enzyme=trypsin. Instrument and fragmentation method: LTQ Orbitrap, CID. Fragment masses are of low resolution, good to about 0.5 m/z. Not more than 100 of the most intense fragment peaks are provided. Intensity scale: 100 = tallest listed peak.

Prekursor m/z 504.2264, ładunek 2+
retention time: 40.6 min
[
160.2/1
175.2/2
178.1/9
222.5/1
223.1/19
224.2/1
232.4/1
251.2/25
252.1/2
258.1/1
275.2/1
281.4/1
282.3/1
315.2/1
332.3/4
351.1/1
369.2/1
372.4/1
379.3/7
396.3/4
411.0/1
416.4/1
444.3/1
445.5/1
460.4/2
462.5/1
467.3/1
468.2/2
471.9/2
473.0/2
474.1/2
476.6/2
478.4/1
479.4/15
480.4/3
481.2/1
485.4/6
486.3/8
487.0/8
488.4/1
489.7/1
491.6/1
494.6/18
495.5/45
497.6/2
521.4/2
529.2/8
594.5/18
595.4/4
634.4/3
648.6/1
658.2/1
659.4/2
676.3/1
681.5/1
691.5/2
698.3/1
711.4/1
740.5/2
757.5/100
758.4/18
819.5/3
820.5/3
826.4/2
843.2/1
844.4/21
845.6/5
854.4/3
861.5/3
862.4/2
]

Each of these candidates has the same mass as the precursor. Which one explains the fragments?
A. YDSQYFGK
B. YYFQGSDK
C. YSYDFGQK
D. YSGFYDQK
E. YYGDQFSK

C, which is YSYDFGQK. Matched b and y ions by option: 5 for A, 5 for B, 11 for C, 7 for D and 3 for E.

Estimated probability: 99%
Peak labels: 332.3 [y3]; 479.4 [y4]; 594.5 [y5]; 757.5 [y6]; 379.3 [y6++]; 844.4 [y7]; 251.2 [b2]; 529.2 [b4]; 861.5 [b7]; 826.4 [y7-H2O]; 396.3 [b3-H2O]; 223.1 [a2]; 495.5 [p-H2O++]; 480.4 [y4 M+1]; 595.4 [y5 M+1]; 758.4 [y6 M+1]; 845.6 [y7 M+1]